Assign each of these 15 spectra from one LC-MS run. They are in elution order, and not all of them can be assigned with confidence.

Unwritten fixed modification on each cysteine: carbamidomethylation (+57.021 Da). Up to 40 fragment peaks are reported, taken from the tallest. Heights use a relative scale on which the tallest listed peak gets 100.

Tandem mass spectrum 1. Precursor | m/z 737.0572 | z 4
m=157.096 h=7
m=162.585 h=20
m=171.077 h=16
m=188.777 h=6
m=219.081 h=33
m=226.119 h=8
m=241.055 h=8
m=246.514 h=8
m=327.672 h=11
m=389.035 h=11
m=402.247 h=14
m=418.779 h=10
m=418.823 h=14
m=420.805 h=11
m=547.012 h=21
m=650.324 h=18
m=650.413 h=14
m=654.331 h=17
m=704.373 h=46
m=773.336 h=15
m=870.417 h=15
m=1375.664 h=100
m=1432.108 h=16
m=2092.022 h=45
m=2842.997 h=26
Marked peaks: 219.081 is a2, 327.672 is y5²⁺, 402.247 is y3, 654.331 is y5, 773.336 is y13²⁺, 870.417 is y7
Hits:
  DMEGNSLKDSGHEESDQTDSEHDVQR (prob. 60%)

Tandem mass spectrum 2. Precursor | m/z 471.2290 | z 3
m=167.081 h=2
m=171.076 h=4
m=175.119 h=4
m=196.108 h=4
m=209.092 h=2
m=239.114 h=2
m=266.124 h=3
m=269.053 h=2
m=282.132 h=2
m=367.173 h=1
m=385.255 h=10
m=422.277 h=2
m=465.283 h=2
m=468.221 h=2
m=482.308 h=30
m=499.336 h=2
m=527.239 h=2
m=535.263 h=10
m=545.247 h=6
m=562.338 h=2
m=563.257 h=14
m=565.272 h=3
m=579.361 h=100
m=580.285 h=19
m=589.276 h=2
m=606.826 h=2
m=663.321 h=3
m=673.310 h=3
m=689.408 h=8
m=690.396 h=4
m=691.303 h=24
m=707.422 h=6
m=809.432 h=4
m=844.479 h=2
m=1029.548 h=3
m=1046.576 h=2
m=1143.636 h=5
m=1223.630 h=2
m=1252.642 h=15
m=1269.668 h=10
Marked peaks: 171.076 is b2-H3PO4, 175.119 is y1, 239.114 is internal TH, 266.124 is internal HQ, 269.053 is b2, 367.173 is internal THQ, 385.255 is y3, 465.283 is y4-NH3, 468.221 is internal TTHQ, 482.308 is y4, 562.338 is y5-NH3, 565.272 is internal PTTHQ, 579.361 is y5, 606.826 is y11-H3PO4²⁺, 690.396 is y6-NH3, 707.422 is y6, 844.479 is y7, 1029.548 is y9-NH3, 1046.576 is y9, 1143.636 is y10
Hits:
  TS(ph)PTTHQPPPIR (prob. 98%)

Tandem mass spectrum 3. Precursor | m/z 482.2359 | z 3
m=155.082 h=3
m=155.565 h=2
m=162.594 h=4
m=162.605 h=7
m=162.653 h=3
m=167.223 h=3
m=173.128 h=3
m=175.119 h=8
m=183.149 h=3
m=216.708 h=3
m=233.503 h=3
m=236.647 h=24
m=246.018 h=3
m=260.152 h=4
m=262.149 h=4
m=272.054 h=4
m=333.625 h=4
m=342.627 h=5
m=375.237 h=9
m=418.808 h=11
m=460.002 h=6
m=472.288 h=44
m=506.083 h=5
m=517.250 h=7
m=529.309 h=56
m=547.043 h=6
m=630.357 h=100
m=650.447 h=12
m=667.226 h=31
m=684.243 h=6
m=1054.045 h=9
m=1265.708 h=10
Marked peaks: 155.082 is internal GP, 175.119 is y1, 236.647 is y4²⁺, 262.149 is y2, 342.627 is b5-H2O²⁺, 375.237 is y3, 472.288 is y4, 517.250 is b4-H3PO4, 529.309 is y5, 630.357 is y6, 684.243 is b5-H2O
Hits:
  QRS(ph)YSITGPISR (prob. 50%)
  QRSYS(ph)ITGPISR (prob. 40%)
These differ only in where the modification sits.

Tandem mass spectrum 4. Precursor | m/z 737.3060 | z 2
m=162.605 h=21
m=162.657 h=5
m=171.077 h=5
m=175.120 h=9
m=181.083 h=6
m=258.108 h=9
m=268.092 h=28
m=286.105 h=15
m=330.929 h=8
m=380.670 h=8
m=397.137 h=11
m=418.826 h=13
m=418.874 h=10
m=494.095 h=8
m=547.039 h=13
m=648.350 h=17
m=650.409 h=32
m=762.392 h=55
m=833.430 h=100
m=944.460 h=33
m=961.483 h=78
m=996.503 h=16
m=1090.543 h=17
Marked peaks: 175.120 is y1, 258.108 is internal EQ, 286.105 is b3-H3PO4, 648.350 is y5, 762.392 is y6, 833.430 is y7, 944.460 is y8-NH3, 961.483 is y8, 1090.543 is y9
Hits:
  DS(ph)TEQANTQLMR (prob. 95%)

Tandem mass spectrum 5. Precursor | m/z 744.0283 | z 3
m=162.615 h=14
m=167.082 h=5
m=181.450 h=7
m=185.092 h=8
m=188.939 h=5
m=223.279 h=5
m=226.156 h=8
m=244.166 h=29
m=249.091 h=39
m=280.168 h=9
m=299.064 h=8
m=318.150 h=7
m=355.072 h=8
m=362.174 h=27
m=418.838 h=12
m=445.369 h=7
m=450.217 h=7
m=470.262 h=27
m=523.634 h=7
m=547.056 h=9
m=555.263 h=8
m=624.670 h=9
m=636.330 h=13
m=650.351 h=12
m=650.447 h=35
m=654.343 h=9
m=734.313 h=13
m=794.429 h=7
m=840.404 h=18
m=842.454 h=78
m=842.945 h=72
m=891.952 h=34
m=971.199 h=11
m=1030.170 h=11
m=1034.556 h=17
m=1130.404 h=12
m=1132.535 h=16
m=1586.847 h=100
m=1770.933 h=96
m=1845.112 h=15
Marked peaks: 185.092 is b2-CH4SO, 226.156 is y2-H2O, 244.166 is y2, 249.091 is b2, 362.174 is b3, 470.262 is y4, 636.330 is y6-H3PO4, 650.351 is internal PPPETK, 654.343 is internal PETKPT, 734.313 is y6, 842.454 is y16-H3PO4²⁺, 1034.556 is y10-H3PO4, 1132.535 is y10, 1586.847 is y15-H3PO4, 1770.933 is y17-H3PO4
Hits:
  M(ox)TISPPPETKPTLSPS(ph)PEPK (prob. 70%)
  M(ox)TISPPPETKPTLS(ph)PSPEPK (prob. 20%)
These differ only in where the modification sits.

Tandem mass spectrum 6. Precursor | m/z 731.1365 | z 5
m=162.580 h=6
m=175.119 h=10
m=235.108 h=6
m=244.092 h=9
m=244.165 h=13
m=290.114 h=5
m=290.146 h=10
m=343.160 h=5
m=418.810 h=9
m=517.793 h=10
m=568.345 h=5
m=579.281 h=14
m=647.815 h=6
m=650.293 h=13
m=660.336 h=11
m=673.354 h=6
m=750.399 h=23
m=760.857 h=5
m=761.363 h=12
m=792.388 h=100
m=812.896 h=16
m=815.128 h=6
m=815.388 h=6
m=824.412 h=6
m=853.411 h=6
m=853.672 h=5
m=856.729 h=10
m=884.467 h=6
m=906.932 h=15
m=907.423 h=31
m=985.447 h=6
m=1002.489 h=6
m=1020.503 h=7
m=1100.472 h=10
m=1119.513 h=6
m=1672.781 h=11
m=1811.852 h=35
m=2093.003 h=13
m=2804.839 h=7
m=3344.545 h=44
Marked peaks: 175.119 is y1, 290.114 is b3-H2O, 290.146 is y2, 579.281 is y9²⁺, 647.815 is y10²⁺, 760.857 is y12²⁺, 792.388 is y6, 853.411 is b16-H2O²⁺, 856.729 is y21³⁺, 907.423 is y7, 1002.489 is y8-H2O, 1020.503 is y8, 1672.781 is y28²⁺, 3344.545 is y28
Hits:
  GSYSSQHSHLGSELRPLQS(ph)PEHHIDPIYEDR (prob. 25%)
  GSYSSQHS(ph)HLGSELRPLQSPEHHIDPIYEDR (prob. 20%)
  GSYSSQHSHLGS(ph)ELRPLQSPEHHIDPIYEDR (prob. 15%)
  GSYSS(ph)QHSHLGSELRPLQSPEHHIDPIYEDR (prob. 10%)
These differ only in where the modification sits.

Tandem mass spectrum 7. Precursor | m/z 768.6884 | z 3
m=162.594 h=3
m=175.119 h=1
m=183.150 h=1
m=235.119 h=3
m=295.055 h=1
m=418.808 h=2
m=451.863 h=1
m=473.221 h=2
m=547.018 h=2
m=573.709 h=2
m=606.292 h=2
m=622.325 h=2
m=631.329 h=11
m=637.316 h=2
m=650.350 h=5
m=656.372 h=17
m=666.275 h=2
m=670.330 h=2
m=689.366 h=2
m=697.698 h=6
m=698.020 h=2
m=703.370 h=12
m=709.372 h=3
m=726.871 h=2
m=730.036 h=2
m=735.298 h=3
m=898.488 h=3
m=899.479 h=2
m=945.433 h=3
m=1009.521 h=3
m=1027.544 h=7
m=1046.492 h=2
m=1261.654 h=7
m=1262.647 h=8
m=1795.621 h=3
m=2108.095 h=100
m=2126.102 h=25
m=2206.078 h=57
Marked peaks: 175.119 is y1, 473.221 is b8-H3PO4²⁺, 622.325 is y11-H2O²⁺, 631.329 is y11²⁺, 656.372 is y6, 666.275 is b5, 735.298 is b6-H3PO4, 898.488 is y8, 945.433 is b8-H3PO4, 1009.521 is y9-H2O, 1027.544 is y9, 1261.654 is y11, 1262.647 is y11 isotope
Hits:
  ARS(ph)RDS(ph)PIPHEELPSPLSR (prob. 90%)

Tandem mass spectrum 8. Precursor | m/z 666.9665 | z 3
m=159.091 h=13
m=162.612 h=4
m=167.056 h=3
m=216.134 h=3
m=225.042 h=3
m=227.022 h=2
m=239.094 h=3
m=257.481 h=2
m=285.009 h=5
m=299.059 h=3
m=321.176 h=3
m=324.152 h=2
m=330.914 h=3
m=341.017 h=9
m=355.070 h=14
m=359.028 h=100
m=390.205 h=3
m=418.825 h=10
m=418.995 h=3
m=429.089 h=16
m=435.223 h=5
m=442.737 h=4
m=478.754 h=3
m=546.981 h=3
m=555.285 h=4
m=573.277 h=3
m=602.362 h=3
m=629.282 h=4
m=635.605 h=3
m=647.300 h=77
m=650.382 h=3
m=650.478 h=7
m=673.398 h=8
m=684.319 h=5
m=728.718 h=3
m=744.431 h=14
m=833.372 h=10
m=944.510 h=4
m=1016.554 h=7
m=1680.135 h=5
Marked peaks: 159.091 is imm(W), 216.134 is b2, 321.176 is y3, 324.152 is y6²⁺, 435.223 is y4, 555.285 is b5-H2O, 573.277 is b5, 629.282 is y6-H2O, 647.300 is y6, 833.372 is y7
Hits:
  SKEVESFMNNWPDNSSK (prob. 90%)

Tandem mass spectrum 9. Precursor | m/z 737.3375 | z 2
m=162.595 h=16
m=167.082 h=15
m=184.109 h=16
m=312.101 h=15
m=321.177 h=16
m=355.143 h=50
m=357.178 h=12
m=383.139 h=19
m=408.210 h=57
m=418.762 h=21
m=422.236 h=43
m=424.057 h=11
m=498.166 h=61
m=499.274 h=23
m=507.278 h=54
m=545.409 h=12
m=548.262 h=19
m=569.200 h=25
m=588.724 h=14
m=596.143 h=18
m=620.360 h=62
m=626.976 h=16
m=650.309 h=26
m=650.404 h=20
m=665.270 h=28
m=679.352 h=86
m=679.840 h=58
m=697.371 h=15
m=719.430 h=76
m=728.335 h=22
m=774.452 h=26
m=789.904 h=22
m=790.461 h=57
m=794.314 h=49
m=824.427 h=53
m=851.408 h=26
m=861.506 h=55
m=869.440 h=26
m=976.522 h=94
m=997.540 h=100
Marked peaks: 321.177 is y3, 357.178 is internal DAAV, 408.210 is y4, 507.278 is y5, 596.143 is b5-NH3, 620.360 is y6, 719.430 is y7, 728.335 is p-H2O²⁺, 790.461 is y8, 861.506 is y9, 976.522 is y10
Hits:
  QMS(ph)ADAAVIVSSSK (prob. 99%)

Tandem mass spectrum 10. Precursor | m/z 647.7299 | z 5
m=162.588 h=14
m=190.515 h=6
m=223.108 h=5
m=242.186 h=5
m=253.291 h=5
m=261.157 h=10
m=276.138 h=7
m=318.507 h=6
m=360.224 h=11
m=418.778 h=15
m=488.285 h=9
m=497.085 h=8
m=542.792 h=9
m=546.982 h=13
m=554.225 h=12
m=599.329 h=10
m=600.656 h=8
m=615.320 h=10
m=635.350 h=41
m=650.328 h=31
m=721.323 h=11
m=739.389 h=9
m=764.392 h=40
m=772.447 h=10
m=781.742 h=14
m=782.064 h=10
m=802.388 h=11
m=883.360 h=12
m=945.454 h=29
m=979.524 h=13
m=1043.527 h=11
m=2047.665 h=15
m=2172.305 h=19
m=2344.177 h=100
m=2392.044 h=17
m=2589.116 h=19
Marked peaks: 242.186 is b2, 261.157 is y2, 360.224 is y3, 488.285 is y4, 615.320 is b15³⁺, 635.350 is y5, 764.392 is y6, 1043.527 is b17²⁺
Hits:
  KLMQLQHEKAELEQHLEQEQEFQVNK (prob. 90%)

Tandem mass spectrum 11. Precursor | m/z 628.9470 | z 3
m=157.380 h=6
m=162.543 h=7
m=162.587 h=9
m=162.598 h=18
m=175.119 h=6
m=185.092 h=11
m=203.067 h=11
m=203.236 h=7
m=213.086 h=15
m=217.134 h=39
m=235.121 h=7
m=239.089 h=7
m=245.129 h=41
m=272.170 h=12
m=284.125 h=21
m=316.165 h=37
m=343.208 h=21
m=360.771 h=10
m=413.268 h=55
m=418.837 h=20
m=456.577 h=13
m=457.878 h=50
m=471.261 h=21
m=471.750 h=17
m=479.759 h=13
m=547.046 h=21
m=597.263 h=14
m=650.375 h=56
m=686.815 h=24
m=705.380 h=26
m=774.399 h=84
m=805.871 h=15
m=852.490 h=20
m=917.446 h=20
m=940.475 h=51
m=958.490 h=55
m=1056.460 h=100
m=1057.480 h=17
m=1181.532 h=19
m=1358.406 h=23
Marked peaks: 175.119 is y1, 203.067 is b2, 272.170 is y2, 284.125 is b3-H2O, 316.165 is internal PFA, 343.208 is y3, 471.261 is y4, 705.380 is y6, 774.399 is y7-H3PO4, 958.490 is y9-H3PO4, 1056.460 is y9
Hits:
  DSVPDPFAPSS(ph)PHQAPR (prob. 98%)

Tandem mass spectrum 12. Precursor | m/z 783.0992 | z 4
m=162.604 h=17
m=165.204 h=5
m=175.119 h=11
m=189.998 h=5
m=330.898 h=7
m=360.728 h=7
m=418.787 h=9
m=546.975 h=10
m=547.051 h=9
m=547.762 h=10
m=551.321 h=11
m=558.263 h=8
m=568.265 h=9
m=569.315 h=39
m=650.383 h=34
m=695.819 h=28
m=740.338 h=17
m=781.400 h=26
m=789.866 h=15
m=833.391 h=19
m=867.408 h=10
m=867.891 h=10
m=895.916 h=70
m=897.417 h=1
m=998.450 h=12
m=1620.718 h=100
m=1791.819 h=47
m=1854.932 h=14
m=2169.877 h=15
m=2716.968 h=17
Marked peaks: 175.119 is y1, 551.321 is b6-H3PO4, 568.265 is y10²⁺, 569.315 is y5, 650.383 is b7-H3PO4, 695.819 is y13²⁺, 781.400 is y7, 867.408 is y16²⁺, 895.916 is y17²⁺, 998.450 is y9, 1620.718 is y15
Hits:
  S(ph)PLGTLVCGSSAEGLTETGPHGCPDSGLHR (prob. 75%)
  SPLGT(ph)LVCGSSAEGLTETGPHGCPDSGLHR (prob. 5%)
These differ only in where the modification sits.

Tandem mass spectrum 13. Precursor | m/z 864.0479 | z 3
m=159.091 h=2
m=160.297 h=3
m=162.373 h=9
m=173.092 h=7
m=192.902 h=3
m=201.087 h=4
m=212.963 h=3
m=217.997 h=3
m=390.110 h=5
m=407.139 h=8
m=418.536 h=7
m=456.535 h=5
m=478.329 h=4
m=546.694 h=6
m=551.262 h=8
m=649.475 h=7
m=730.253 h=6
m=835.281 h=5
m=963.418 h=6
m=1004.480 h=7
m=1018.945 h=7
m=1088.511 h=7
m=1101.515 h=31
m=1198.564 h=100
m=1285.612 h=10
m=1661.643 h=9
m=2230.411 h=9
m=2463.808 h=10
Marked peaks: 551.262 is y11²⁺, 1004.480 is y10, 1101.515 is y11, 1198.564 is y12, 1285.612 is y13
Hits:
  S(ph)LSKS(ph)DSDLLVSPPGEEETGLGGR (prob. 10%)
  S(ph)LSKSDS(ph)DLLVSPPGEEETGLGGR (prob. 10%)
  S(ph)LS(ph)KSDSDLLVSPPGEEETGLGGR (prob. 10%)
  S(ph)LSKSDSDLLVS(ph)PPGEEETGLGGR (prob. 5%)
These differ only in where the modification sits.

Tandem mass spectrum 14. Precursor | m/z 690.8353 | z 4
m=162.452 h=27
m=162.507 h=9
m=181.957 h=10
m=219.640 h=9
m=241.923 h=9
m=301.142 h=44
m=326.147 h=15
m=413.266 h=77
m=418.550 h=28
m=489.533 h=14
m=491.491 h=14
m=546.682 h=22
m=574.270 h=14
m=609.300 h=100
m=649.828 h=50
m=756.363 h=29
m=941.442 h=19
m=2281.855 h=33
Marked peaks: 326.147 is b3, 609.300 is y5, 756.363 is y6, 941.442 is y8
Hits:
  STHPLLNKSQS(ph)LTNAFNAFGETFR (prob. 25%)
  STHPLLNKS(ph)QSLTNAFNAFGETFR (prob. 20%)
  STHPLLNKSQSLT(ph)NAFNAFGETFR (prob. 15%)
These differ only in where the modification sits.

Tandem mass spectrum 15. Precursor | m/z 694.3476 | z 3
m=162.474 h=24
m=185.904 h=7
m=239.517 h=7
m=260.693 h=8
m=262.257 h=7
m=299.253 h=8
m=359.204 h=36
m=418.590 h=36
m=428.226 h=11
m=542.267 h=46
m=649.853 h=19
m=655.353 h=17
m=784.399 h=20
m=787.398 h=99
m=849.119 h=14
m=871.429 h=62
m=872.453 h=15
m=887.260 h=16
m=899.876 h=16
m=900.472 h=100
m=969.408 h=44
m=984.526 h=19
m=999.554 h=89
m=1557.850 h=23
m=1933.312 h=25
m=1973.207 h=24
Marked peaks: 359.204 is b3, 428.226 is y4-H3PO4, 542.267 is y5-H3PO4, 655.353 is y6-H3PO4, 784.399 is y7-H3PO4, 787.398 is b7, 871.429 is y8-H3PO4, 900.472 is b8, 969.408 is y8, 984.526 is y9-H3PO4, 999.554 is b9
Hits:
  TRTGLEELVLSEINS(ph)PSR (prob. 98%)

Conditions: Material from Carassius carassius was analysed. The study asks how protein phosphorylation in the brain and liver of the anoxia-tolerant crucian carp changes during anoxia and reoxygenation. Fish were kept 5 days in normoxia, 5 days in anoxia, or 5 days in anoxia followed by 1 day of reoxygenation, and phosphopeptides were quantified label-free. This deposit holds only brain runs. Conditions of this sample: material: brain; extract: phosphopeptides (TiO2 enrichment). Proteolytic enzyme: trypsin. Spectra were acquired on Q Exactive.